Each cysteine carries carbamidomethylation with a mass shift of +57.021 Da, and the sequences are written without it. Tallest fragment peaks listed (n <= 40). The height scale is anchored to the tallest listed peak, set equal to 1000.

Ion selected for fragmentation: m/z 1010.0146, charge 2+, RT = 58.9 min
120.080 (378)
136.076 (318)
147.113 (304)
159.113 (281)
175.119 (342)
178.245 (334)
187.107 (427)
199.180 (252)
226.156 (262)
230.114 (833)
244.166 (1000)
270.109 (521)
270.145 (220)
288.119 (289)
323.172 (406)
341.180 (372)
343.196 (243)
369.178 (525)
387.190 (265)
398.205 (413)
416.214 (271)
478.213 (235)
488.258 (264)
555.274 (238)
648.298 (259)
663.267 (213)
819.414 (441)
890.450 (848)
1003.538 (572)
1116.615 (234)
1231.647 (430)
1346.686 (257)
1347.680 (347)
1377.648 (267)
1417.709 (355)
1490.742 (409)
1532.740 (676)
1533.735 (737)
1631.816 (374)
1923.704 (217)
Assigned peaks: none
What it could be: none found

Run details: Species: Prevotella intermedia ATCC 25611 = DSM 20706. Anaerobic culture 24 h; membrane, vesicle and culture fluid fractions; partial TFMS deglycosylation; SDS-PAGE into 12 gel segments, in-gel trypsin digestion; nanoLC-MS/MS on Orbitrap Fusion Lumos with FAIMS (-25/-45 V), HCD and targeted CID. The proteins had been digested by trypsin. Acquisition instrument: Orbitrap Fusion Lumos.